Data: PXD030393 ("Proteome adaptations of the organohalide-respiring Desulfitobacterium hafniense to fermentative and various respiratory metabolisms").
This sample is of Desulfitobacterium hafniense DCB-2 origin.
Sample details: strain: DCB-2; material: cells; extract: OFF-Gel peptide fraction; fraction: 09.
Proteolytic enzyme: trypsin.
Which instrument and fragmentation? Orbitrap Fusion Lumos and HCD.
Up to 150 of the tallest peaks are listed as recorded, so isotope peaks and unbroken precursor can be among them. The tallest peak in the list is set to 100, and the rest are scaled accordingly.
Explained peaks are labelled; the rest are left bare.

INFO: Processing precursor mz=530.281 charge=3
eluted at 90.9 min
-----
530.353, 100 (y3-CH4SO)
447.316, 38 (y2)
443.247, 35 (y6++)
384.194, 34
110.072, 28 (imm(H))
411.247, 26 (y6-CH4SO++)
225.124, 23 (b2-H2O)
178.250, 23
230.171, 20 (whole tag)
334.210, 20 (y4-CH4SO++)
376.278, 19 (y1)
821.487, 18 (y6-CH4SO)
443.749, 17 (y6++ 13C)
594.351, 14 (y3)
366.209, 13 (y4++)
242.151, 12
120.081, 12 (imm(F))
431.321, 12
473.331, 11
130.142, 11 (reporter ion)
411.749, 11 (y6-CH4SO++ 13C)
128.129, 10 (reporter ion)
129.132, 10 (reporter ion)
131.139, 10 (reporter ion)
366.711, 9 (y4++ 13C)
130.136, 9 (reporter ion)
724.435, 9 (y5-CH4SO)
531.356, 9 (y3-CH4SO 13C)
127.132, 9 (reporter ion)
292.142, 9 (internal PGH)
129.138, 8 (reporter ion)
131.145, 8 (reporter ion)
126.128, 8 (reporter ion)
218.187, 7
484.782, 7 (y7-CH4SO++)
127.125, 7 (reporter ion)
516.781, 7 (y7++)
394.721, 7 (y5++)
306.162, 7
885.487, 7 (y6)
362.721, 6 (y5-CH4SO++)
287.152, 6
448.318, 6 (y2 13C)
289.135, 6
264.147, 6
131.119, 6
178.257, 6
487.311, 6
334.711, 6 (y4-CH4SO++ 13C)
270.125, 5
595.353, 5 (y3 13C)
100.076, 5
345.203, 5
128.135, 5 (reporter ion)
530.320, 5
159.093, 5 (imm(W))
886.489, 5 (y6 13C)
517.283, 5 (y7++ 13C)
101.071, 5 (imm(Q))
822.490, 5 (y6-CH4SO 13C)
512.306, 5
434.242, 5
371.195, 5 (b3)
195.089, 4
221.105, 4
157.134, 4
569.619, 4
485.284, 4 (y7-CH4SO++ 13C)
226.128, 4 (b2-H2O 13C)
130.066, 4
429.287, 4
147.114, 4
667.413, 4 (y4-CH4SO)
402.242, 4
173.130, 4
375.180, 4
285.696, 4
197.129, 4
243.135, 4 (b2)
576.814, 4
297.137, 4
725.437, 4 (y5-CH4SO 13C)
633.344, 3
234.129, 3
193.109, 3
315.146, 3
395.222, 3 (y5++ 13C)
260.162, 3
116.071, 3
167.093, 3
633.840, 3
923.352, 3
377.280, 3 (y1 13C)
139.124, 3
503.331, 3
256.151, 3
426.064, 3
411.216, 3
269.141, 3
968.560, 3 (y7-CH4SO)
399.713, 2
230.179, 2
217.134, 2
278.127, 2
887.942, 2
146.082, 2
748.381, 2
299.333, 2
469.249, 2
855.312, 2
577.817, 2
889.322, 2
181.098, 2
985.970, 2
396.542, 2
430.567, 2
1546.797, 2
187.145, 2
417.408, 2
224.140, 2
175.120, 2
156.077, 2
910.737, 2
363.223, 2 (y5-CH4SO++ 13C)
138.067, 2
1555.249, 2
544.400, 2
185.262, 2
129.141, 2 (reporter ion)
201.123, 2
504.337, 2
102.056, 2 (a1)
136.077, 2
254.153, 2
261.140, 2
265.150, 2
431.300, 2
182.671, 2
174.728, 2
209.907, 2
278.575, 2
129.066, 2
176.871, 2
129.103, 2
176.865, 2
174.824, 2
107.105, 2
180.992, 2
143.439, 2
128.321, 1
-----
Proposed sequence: [+42.0106]-SIQWFPGHM[+15.9949]AK[+229.1629]
How sure: confident, 99%
Monoisotopic mass: 1587.8071 Da
Share of listed intensity explained: 63%
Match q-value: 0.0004
Protein: Ribosome biogenesis GTPase A (Dhaf_3753, B8FRK9)